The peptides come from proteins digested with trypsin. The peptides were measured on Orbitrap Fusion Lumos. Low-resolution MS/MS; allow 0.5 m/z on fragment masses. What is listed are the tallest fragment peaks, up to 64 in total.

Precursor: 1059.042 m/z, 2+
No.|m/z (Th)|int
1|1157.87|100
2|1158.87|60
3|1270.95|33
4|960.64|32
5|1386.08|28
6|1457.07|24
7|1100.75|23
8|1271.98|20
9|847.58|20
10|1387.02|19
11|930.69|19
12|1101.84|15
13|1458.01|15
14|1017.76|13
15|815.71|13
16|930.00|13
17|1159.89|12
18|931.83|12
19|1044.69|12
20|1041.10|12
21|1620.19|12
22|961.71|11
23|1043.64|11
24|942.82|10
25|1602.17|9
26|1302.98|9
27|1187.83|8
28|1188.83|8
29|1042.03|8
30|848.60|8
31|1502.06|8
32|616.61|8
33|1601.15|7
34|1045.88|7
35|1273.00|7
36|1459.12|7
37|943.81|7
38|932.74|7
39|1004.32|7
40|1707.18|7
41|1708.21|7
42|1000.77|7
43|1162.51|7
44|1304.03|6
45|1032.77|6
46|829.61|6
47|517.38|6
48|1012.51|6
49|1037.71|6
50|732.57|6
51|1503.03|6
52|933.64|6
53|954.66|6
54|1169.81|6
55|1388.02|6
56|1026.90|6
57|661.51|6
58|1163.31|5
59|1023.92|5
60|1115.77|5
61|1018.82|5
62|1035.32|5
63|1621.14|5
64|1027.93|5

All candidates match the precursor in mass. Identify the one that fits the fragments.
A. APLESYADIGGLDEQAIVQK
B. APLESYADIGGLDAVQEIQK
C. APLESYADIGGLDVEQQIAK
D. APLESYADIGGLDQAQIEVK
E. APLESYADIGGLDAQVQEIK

Answer: E (APLESYADIGGLDAQVQEIK). Number of matched b and y ions: 18 for A, 20 for B, 18 for C, 20 for D and 22 for E.

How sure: 0.99
Peak identities: y4 = 517.38; y5 = 616.61; b6 = 661.51; b7 = 732.57; y7 = 815.71; b8-H2O = 829.61; b8 = 847.58; b8 iso1 = 848.60; y8 = 930.69; y8 iso1 = 931.83; b9-H2O = 942.82; b9-H2O iso1 = 943.81; b9 = 960.64; b9 iso1 = 961.71; b10 = 1017.76; b10 iso1 = 1018.82; y19(2+) = 1023.92; y9-NH3 = 1026.90; y9 = 1043.64; y10 = 1100.75; y10 iso1 = 1101.84; y11 = 1157.87; y11 iso1 = 1158.87; b12-H2O = 1169.81; b12 = 1187.83; y12 = 1270.95; y12 iso1 = 1271.98; b13 = 1302.98; b13 iso1 = 1304.03; y13 = 1386.08; y13 iso1 = 1387.02; y14 = 1457.07; y14 iso1 = 1458.01; b15 = 1502.06; b15 iso1 = 1503.03; b16 = 1601.15; y15-H2O = 1602.17; y15 = 1620.19; y15 iso1 = 1621.14; y16 = 1707.18; y16 iso1 = 1708.21